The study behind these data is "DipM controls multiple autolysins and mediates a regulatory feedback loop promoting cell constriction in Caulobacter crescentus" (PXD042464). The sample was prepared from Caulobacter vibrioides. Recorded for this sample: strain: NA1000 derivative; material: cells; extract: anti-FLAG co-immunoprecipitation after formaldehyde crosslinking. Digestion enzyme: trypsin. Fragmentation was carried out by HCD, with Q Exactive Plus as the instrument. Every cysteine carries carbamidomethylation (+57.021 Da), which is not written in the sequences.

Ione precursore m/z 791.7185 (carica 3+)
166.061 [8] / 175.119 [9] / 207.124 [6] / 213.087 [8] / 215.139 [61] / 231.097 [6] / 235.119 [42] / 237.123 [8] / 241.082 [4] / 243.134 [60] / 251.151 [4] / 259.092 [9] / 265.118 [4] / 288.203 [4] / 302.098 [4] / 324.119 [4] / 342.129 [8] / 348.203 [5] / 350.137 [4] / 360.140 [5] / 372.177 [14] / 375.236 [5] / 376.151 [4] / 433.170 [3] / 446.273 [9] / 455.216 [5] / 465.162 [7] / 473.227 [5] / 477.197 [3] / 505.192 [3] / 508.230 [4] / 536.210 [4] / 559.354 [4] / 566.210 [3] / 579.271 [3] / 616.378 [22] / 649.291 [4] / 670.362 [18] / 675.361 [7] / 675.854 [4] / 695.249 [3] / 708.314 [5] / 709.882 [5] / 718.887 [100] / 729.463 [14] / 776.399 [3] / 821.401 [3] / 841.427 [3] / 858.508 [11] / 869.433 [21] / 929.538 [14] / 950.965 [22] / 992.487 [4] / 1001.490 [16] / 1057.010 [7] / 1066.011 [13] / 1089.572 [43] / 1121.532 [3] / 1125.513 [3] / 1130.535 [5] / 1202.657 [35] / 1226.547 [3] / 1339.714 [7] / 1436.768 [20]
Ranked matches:
- IEETYGEDPHLCAEIGLASIR - firm
Intensity explained: 92%
Cleavages seen: 19 of 20
Source protein: beta-glucosidase (CCNA_03149, A0A0H3CBJ4)
Location: 224-244
Peak identities: y1 at 175.12, y2 at 288.20, y3 at 375.24, y4 at 446.27, y5 at 559.35, y6 at 616.38, y7 at 729.46, y8 at 858.51, y9 at 929.54, y10 at 1089.57, y11 at 1202.66, y12 at 1339.71, y12^2 at 670.36, y13 at 1436.77, y13^2 at 718.89, y14^2 at 776.40, y16^2 at 869.43, y17^2 at 950.97, y18^2 at 1001.49, y19^2 at 1066.01, y20^2 at 1130.54, b2 at 243.13, b3 at 372.18, b4 at 473.23, y13-H2O^2 at 709.88, y18-H2O^2 at 992.49, y19-H2O^2 at 1057.01, y20-H2O^2 at 1121.53, b4-H2O at 455.22, a2 at 215.14, int(PH-CO) at 207.12, int(DP) at 213.09, int(ET) at 231.10, int(PH) at 235.12, int(TY-CO) at 237.12, int(EE-H2O) at 241.08, int(HL) at 251.15, int(EE) at 259.09, int(TY) at 265.12, int(GED) at 302.10, int(EDP-H2O) at 324.12, int(EDP) at 342.13, int(PHL) at 348.20, int(YGE) at 350.14, int(EET) at 360.14, int(YGED) at 465.16, int(PHLC) at 508.23, int(PHLCA) at 579.27, int(PHLCAE) at 708.31